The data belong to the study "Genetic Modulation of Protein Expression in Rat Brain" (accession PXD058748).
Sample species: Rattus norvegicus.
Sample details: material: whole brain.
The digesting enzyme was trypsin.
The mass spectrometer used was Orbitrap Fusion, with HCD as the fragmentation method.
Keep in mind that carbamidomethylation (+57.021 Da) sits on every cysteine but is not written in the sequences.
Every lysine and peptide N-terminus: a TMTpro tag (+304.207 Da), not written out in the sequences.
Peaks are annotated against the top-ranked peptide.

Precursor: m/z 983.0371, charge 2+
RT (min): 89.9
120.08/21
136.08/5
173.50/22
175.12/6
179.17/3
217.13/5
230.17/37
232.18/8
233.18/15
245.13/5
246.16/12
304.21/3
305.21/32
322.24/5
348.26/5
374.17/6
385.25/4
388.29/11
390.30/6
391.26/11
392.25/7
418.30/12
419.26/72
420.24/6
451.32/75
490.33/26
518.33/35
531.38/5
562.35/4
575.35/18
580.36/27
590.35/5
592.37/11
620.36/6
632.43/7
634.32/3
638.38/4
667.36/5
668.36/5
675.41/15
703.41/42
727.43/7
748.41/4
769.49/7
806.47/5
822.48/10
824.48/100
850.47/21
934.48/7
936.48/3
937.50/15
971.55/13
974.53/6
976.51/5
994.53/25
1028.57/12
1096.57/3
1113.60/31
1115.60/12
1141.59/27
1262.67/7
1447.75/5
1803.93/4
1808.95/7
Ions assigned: y1 +K (451.32) | y2 +E (580.36) | y3 +F (727.43) | y4 +P (824.48) | y5 +F (971.55) | y6 +G (1028.57) | y7 +S (1115.60) | y8 +F (1262.67) | y10 +GQ (1447.75) | b1 +N (419.26) | b2 +V (518.33) | b3 +G (575.35) | b4 +Q (703.41) | b5 +F (850.47) | b6 +S (937.50) | b7 +G (994.53) | b8 +F (1141.59) | y2-H2O (562.35) | y4-H2O (806.47) | b7-H2O (976.51) | a1 (391.26) | a2 (490.33) | a4 (675.41) | a5 (822.48) | a8 (1113.60) | prec-NH3^2 (974.53) | int. FP-CO (217.13) | int. FP (245.13) | int. PFE (374.17) | imm. F (120.08) | whole tag (305.21)
Matches:
1) NVGQFSGFPFEK	high
Modified residues: only the fixed ones | Theoretical neutral mass: 1964.0653 Da | Matched intensity: 73% | Bonds covered: 11 of 11 | Source protein: Protein DEK (Dek, Q6AXS3) | Residues: 128-139 | Precursor neutral mass: 1964.060 Da